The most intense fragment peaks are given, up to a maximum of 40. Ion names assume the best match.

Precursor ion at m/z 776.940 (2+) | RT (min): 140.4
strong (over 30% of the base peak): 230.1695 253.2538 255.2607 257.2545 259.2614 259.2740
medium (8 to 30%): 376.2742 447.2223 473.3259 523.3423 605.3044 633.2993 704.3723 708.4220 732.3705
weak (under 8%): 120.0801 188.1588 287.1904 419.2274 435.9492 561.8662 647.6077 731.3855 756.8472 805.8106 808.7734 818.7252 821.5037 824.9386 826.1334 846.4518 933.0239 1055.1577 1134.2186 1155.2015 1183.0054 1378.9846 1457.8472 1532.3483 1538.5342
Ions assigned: {"376.2742": "y1 +K[+229.1629]", "523.3423": "y2 +F", "708.4220": "y4 +GQ", "821.5037": "y5 +L", "287.1904": "b1 +[+229.1629]-G", "447.2223": "b2 +C[+57.0215]", "633.2993": "b3 +W", "732.3705": "b4 +V", "419.2274": "a2", "605.3044": "a3", "704.3723": "a4", "120.0801": "imm(F)", "230.1695": "whole tag"}
Assignment: [+229.1629]-GC[+57.0215]WVLGQFK[+229.1629] 0.99
Modifications: a TMT 6/10/11-plex tag on the N-terminus, carbamidomethylation on C2 and a TMT 6/10/11-plex tag on K9; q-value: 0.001; Precursor neutral mass: 1551.865 Da

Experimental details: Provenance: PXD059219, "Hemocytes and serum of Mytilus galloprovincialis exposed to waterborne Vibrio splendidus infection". Species of origin: Mytilus galloprovincialis. Sample conditions: run type: fraction series; material: hemocytes; tmt mix: 5 control and 5 Vibrio splendidus infected pools; fraction: high pH fraction 8. The protease used was trypsin. Analysis was carried out on LTQ Orbitrap Elite.